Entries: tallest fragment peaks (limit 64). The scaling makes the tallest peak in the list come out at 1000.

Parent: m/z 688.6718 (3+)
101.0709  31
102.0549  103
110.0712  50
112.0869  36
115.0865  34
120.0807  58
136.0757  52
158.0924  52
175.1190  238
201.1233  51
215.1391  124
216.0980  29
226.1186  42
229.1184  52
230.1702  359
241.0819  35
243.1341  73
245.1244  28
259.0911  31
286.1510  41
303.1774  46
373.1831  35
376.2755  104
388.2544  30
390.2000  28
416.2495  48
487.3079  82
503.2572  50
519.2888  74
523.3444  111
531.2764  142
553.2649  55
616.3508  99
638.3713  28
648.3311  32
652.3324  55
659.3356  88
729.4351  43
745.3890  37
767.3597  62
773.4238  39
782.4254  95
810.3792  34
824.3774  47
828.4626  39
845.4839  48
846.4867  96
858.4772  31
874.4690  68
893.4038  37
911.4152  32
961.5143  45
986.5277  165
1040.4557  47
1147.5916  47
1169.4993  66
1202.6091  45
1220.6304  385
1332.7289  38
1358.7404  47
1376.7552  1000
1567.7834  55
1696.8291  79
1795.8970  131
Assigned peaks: 376.2755 y1+, 523.3444 y2+, 638.3713 y3+, 782.4254 y5+, 390.2000 b1+, 553.2649 b2+, 652.3324 b3+, 767.3597 b4+, 824.3774 b5+, 911.4152 b6+, 1040.4557 b7+, 1169.4993 b8+, 893.4038 b6-H2O+, 102.0549 imm. E, 120.0807 imm. F, 136.0757 imm. Y, 230.1702 tag ion
Match: [TMT6plex]-C[Carbamidomethyl]YVDGSEEIGSDFK[TMT6plex] (confidence 99%)
Modifications: a TMT 6/10/11-plex tag on the N-terminus, carbamidomethylation on C1 and a TMT 6/10/11-plex tag on K14
Formula: C84[13C]8H140N18[15N]2O31S
Monoisotopic mass: 2062.9923 Da
Protein: Coxsackievirus and adenovirus receptor (CXADR, P78310)
Protein positions: 146-159
Organism: Homo sapiens
Observed mass: 2062.994 Da
Order taken from the database: G10-S11

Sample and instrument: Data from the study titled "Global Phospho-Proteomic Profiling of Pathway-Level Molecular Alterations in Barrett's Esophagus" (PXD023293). Sampled organism(s): Homo sapiens. Protein digestion was performed with trypsin. These spectra were measured on Q Exactive HF-X. Fragments with a clear isotope pattern were recalculated as singly charged ions.